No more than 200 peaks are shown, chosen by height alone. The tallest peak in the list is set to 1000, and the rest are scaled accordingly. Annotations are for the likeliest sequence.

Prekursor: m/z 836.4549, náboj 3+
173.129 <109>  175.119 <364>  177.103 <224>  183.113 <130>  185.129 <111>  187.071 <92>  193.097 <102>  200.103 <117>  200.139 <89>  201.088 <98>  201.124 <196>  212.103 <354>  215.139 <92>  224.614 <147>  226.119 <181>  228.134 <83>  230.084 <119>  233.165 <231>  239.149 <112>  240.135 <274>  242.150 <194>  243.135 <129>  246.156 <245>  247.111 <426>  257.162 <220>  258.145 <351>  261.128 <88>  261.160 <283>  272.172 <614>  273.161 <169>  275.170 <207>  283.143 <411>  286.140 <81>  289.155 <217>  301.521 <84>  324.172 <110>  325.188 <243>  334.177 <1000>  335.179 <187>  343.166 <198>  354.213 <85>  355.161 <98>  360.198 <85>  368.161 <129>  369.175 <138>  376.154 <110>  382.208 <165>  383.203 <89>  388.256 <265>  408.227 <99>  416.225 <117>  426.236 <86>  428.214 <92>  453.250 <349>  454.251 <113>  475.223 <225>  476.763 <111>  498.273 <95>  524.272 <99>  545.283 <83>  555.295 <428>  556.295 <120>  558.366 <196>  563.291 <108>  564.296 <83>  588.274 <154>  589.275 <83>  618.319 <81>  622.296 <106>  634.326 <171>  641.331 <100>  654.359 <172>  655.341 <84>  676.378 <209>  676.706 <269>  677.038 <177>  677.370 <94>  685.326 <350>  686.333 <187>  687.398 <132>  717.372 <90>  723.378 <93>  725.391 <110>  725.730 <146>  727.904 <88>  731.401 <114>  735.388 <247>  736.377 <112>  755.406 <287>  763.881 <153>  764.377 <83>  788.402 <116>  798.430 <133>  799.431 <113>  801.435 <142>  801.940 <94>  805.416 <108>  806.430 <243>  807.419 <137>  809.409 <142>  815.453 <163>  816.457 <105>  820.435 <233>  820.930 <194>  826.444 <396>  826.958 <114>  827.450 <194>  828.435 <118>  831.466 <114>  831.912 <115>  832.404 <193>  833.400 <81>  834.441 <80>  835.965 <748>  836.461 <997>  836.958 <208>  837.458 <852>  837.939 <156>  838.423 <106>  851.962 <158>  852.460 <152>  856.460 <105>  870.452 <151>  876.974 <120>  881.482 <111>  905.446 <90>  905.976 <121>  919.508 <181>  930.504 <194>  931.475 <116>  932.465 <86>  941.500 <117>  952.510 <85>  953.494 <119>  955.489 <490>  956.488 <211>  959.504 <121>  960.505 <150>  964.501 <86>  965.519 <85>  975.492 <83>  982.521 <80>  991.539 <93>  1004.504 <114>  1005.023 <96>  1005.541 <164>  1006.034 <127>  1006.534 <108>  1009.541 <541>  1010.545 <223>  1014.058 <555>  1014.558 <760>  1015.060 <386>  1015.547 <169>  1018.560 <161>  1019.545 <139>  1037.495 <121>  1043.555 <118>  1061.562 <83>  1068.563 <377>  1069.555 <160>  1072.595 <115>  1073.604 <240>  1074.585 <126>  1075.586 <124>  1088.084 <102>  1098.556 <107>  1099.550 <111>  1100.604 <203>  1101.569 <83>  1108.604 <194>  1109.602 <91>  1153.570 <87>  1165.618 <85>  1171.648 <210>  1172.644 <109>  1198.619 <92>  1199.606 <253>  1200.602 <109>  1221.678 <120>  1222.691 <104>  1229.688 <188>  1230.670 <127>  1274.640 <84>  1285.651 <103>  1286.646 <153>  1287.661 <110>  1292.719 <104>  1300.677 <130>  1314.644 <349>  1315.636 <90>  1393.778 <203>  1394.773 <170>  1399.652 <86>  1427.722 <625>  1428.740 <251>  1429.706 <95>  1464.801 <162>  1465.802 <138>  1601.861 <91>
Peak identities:
257.162 y2-H2O
258.145 y2-NH3
275.170 y2
325.188 internal PNL
334.177 b3
335.179 b3 iso1
368.161 internal GYF
388.256 y3
408.227 y7++
426.236 internal PNLT
428.214 internal QEGI
476.763 y8++
558.366 y5
563.291 internal PNLTH
564.296 internal PNLTH iso1
634.326 internal PNLTHA
687.398 y6
725.391 y20+++
725.730 y20+++ iso1
788.402 b7-NH3
798.430 y7-NH3
799.431 y7-NH3 iso1
801.435 y15++
801.940 y15++ iso1
805.416 b7
815.453 y7
816.457 y7 iso1
838.423 b16-NH3++
851.962 y16++
852.460 y16++ iso1
952.510 y8
965.519 y18++
975.492 b18++
991.539 y9-H2O
1005.541 y19-NH3++
1006.034 y19-NH3++ iso1
1006.534 y19-NH3++ iso2
1009.541 y9
1010.545 y9 iso1
1014.058 y19++
1014.558 y19++ iso1
1015.060 y19++ iso2
1108.604 y10
1109.602 y10 iso1
1221.678 y11
1222.691 y11 iso1
1286.646 b12
1292.719 y12
1393.778 y13
1394.773 y13 iso1
1464.801 y14
1465.802 y14 iso1
1601.861 y15
Peptide: IGYFPNLTHATALVGHQEGIIQK
Conf.: 99%
PTMs: none | Calculated mass: 2506.3332 Da | Bond coverage: 17 of 22 | Order not shown by the fragments: I1-Y3, N6-L7, G19-I20, Q22-K23

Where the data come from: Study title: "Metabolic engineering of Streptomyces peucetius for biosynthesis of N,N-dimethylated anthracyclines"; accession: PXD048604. The sample was obtained from Streptomyces peucetius subsp. caesius. Proteins were digested with trypsin. Precursors were fragmented using HCD; instrument: Q Exactive HF.